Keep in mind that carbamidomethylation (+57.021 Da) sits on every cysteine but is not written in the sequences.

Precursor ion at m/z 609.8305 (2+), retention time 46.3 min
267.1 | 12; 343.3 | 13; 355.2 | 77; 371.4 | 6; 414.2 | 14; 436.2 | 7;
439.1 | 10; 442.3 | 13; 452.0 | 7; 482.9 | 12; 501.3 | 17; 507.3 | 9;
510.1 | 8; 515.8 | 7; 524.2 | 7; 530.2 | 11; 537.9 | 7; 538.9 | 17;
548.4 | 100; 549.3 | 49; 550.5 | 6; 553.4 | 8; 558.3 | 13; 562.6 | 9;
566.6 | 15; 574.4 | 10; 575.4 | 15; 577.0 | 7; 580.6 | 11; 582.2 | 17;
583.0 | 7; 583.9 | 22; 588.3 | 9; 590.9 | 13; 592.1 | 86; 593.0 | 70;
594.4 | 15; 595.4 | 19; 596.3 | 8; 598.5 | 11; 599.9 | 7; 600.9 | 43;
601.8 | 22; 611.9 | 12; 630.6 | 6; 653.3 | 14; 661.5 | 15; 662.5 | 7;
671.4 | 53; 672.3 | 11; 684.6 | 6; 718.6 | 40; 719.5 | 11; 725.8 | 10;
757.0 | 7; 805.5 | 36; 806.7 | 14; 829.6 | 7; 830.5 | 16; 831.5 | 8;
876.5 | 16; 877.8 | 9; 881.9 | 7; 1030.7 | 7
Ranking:
#1 AAAEASGLPLYR - 99%
Calculated monoisotopic mass: 1217.6404 Da
Precursor error: +4.9 ppm
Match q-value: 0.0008
Precursor neutral mass: 1217.646 Da
Peak annotations:
- y4, 548.4
- b8, 671.4
- y4 M+1, 549.3
- precursor-H2O^2, 600.9
- y6, 718.6
- y7, 805.5
- b6, 501.3
- y10^2, 538.9
- y8, 876.5
- y5, 661.5
- b8-H2O, 653.3
- y7 M+1, 806.7
- b5, 414.2
- b7, 558.3
- b4, 343.3
- y6 M+1, 719.5
- b8 M+1, 672.3
- y8^2, 439.1
- y11^2, 574.4
- y5 M+1, 662.5

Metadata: The protease used was trypsin. Run on LTQ Orbitrap Elite. Fragments were measured at unit resolution, so match them within 0.5 m/z.